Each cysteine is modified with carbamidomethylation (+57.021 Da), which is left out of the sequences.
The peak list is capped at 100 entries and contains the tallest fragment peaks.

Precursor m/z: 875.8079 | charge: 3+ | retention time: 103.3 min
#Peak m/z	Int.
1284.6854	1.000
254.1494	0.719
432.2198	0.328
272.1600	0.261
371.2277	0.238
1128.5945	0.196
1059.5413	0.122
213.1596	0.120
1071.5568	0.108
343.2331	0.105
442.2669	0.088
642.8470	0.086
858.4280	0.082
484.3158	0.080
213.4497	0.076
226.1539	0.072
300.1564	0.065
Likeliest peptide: GTLVLASGIETLADPKGGSVIVDAADR 60%
Precursor neutral mass: 2624.402 Da
Matched peaks:
y13: 1284.6854
b3-H2O: 254.1494
y4: 432.2198
b3: 272.1600
b4: 371.2277
y11: 1059.5413
internal LV: 213.1596
y22^2: 1071.5568
a4: 343.2331
y13^2: 642.8470
b5: 484.3158
internal PK: 226.1539
internal GIE: 300.1564

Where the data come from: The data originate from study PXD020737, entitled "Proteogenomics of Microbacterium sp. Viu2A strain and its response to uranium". This sample is of Microbacterium sp. origin. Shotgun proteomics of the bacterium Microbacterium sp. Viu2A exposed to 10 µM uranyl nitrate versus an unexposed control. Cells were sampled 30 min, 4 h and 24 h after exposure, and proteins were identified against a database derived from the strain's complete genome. Sample details: strain: Viu2A. Digestion protease: trypsin. Spectra from Q Exactive HF.